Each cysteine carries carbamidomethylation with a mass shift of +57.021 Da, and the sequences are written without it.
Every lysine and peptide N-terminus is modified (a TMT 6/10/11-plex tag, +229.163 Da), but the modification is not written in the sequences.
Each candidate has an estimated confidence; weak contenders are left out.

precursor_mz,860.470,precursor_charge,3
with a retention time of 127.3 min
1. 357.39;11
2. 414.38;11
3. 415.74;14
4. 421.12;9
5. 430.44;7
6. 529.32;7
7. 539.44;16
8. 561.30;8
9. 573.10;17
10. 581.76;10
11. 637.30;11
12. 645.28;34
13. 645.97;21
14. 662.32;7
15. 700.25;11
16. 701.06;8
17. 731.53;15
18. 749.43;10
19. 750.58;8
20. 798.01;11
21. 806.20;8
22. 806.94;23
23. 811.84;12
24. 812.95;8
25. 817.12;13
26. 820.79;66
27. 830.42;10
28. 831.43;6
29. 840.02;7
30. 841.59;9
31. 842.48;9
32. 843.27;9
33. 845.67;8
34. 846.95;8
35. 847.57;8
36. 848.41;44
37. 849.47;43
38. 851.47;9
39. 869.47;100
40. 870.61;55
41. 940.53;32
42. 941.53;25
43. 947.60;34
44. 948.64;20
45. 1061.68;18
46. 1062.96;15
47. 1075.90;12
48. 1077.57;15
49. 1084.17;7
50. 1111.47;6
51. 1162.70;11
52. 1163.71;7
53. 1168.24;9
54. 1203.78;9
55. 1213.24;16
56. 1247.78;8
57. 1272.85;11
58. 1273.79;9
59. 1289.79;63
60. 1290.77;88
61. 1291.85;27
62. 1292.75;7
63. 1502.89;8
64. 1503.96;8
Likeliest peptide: ALFTSVVNTQPDHAPGWVALAR
Match confidence: 99%
Molecular formula: C115[13C]4H184N31[15N]O32
From protein: Pre-mRNA-processing factor 6 (PAPYR_10088, A0ABQ8U8E7)
Protein positions: 255-276
Order not shown by the fragments: A1-L2, P11-D12, P15-W17, A19-R22
Marked peaks: 414.38 -> b2; 529.32 -> y5; 561.30 -> b3; 645.28 -> y12^2; 662.32 -> b4; 749.43 -> b5; 817.12 -> y15^2; 820.79 -> b13^2; 830.42 -> b6-18; 831.43 -> b6-18 isotope; 846.95 -> b14-18^2; 848.41 -> b6; 851.47 -> y8-18; 869.47 -> y8; 870.61 -> y8 isotope; 940.53 -> y9; 947.60 -> b7; 948.64 -> b7 isotope; 1061.68 -> b8; 1075.90 -> b18^2; 1077.57 -> y10; 1162.70 -> b9; 1163.71 -> b9 isotope; 1289.79 -> y12; 1290.77 -> b10; 1291.85 -> b10 isotope; 1502.89 -> b12; 1503.96 -> b12 isotope

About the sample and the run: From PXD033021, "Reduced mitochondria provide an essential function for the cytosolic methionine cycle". Biological source: Paratrimastix pyriformis. Sample details: material: cells; tmt channels: differential centrifugation subcellular fractions (LOPIT). Enzyme used for proteolysis: trypsin. Instrument used: Orbitrap Fusion. Fragmentation used: CID. Fragment tolerance: 0.5 m/z.